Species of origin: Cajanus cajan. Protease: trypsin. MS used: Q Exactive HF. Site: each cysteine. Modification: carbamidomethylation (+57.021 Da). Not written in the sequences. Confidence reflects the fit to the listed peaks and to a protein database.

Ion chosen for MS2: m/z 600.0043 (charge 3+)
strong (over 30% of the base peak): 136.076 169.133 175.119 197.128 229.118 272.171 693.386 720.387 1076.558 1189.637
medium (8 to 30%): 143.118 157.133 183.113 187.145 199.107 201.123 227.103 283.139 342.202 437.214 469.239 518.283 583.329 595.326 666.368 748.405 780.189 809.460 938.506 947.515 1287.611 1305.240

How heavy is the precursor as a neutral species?
1796.991 Da, i.e. (m/z − 1.00728) × 3.

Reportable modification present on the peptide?
No, there is none to report.

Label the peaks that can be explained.
175.12  y1
229.12  b2
1076.56  y10
720.39  y6
693.39  y13++
197.13  internal-PV
1189.64  y11
169.13  internal-PV-CO
947.52  y9
201.12  a2
342.20  b3
583.33  y5
595.33  y11++

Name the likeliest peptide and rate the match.
IDIAPVIEGAVHHIASR
Confidence: 99%

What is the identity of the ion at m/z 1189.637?
m/z 1189.637 is labelled y11, which refers to the last 11 residues (IEGAVHHIASR), charge 1+.

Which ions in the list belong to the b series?
b2 and b3.

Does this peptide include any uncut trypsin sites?
The peptide contains none.